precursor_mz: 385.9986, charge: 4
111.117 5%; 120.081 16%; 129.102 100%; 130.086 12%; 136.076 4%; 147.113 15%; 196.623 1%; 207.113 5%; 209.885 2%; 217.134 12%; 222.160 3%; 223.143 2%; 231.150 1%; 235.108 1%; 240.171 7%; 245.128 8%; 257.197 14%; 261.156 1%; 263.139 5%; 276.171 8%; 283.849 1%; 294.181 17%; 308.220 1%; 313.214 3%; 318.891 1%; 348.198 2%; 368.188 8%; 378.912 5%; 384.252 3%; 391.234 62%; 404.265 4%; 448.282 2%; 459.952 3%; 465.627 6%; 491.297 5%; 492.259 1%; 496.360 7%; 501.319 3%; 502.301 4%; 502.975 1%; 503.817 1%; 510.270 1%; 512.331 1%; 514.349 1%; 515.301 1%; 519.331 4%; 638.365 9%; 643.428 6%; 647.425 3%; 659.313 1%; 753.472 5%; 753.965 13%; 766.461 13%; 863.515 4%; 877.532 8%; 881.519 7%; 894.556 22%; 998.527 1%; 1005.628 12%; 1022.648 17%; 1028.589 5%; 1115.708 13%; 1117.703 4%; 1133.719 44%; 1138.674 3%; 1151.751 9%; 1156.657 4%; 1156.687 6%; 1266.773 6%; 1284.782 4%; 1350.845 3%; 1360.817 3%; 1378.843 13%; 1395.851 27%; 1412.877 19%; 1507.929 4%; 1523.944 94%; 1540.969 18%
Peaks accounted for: 147.113 = y1 +K, 294.181 = y2 +F, 391.234 = y3 +P, 519.331 = y4 +K, 647.425 = y5 +K, 881.519 = y7 +SF, 1028.589 = y8 +F, 1156.687 = y9 +K, 1284.782 = y10 +K, 1412.877 = y11 +K, 257.197 = b2 +KK, 129.102 = b2^2, 894.556 = b7, 1022.648 = b8 +K, 384.252 = b9^3 +K, 465.627 = b11^3 +PF, 130.086 = y1-NH3, 276.171 = y2-H2O, 501.319 = y4-H2O, 502.301 = y4-NH3, 863.515 = y7-H2O, 1138.674 = y9-H2O, 1266.773 = y10-H2O, 1395.851 = y11-NH3, 240.171 = b2-NH3, 496.360 = b4-NH3, 643.428 = b5-NH3, 877.532 = b7-NH3, 1005.628 = b8-NH3, 1133.719 = b9-NH3, 1540.969 = precursor, 207.113 = int. FS-CO, 217.134 = int. PF-CO, 235.108 = int. FS, 245.128 = int. PF, 404.265 = int. KKF, 491.297 = int. KKFS, 510.270 = int. KFSF, 120.081 = Imm-F
Suggested sequence: KKKKFSFKKPFK (prob. 99%)
Mods: none | Molecular formula: C77H125N19O14 | Matched intensity: 68% | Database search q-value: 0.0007 | Neutral mass: 1539.965 Da | Stretches of unproven order: S6-F7

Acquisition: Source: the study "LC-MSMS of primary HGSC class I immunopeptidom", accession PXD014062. This sample is of Homo sapiens origin. Sample conditions: material: ovarian tumor tissue; clinical group: high-grade serous ovarian carcinoma; extract: MHC class I immunoprecipitated peptides (W6/32). Keep in mind that nobody digested this sample with a protease before measuring it. Instrument | Q Exactive HF.